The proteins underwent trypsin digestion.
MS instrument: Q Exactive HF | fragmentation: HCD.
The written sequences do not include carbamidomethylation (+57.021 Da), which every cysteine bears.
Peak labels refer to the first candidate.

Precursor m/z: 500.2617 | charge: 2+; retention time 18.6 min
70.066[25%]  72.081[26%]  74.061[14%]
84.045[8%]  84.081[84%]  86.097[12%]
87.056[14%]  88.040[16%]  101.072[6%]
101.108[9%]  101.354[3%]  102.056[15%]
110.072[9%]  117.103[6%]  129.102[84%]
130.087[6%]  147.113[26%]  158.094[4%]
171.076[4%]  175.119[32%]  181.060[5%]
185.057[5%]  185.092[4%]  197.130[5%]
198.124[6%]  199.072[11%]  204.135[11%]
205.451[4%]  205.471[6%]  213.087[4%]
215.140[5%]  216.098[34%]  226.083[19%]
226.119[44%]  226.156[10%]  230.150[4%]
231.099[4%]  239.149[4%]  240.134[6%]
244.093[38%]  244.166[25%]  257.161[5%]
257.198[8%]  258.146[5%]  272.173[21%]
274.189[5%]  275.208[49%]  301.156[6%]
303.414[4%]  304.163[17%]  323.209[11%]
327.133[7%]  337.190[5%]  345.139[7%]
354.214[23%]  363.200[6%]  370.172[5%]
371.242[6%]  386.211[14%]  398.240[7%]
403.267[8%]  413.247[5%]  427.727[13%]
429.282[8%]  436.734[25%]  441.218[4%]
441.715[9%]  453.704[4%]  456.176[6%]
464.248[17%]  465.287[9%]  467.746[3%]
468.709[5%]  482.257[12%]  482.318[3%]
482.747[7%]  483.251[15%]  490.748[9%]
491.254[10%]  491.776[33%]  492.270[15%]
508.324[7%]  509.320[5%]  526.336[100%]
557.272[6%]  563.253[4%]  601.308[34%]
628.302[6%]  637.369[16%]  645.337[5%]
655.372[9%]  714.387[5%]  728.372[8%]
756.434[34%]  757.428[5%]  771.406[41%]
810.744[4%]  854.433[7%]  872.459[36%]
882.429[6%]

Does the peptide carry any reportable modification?
The answer is no.

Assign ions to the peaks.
[(147.113, "y1+"), (204.135, "y2+"), (429.282, "y4+"), (526.336, "y5+"), (655.372, "y6+"), (756.434, "y7+"), (244.093, "b2+"), (345.139, "b3+"), (129.102, "y1-H2O+"), (130.087, "y1-NH3+"), (637.369, "y6-H2O+"), (226.083, "b2-H2O+"), (327.133, "b3-H2O+"), (456.176, "b4-H2O+"), (87.056, "a1+"), (216.098, "a2+"), (491.254, "precursor-H2O++"), (323.209, "PPK internal"), (70.066, "immonium P"), (74.061, "immonium T"), (84.045, "immonium E-H2O"), (84.081, "immonium K-NH3"), (101.108, "immonium K"), (102.056, "immonium E")]

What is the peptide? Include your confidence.
NETEPPKGK
Probability correct: 0.99